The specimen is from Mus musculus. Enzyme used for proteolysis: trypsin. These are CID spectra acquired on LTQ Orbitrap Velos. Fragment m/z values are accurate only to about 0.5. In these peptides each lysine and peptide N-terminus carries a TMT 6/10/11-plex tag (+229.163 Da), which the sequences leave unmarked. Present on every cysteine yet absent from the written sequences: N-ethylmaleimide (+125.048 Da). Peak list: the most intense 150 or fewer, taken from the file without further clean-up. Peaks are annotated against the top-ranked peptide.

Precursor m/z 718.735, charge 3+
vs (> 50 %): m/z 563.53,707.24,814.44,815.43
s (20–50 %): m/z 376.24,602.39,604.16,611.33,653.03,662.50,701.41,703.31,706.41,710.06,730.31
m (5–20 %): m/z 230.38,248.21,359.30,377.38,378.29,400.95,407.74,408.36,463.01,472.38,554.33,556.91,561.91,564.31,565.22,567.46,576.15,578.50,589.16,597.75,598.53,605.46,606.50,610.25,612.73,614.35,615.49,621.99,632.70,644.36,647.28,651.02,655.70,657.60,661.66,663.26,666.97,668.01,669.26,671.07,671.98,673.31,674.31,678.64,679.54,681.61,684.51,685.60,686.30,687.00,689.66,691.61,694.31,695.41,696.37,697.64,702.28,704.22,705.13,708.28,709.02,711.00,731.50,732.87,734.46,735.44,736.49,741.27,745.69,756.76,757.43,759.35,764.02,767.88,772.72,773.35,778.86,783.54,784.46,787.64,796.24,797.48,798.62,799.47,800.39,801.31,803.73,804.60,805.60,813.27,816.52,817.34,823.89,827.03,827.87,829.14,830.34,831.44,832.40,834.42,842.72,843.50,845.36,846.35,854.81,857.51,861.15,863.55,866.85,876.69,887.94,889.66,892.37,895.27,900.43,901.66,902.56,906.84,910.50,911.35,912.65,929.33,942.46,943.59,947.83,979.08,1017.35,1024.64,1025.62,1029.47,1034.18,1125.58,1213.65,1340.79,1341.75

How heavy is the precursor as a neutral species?
In daltons, 2153.183, from (m/z − 1.00728) × 3.

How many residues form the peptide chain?
14 residues.

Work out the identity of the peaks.
y1+ (376.24) | y2+ (604.16) | y4+ (814.44) | y4++ (407.74) | y5+ (942.46) | y6+ (1029.47) | y12++ (857.51) | b4+ (611.33) | b6+ (910.50) | b7+ (1024.64) | b8+ (1125.58) | b8++ (563.53) | y1+ iso1 (377.38) | y4+ iso1 (815.43)

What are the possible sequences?
NPAVWLNTSQPLCK - very high

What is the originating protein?
Methyl-CpG-binding domain protein 2 (Mbd2, Q9Z2E1), residues 350 to 363.

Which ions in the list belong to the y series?
y1, y2, y4, y5, y6 and y12.

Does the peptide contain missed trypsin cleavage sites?
It has none.

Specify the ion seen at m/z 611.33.
Peak m/z 611.33 -> b4+: the first 4 residues (NPAV), charge 1+.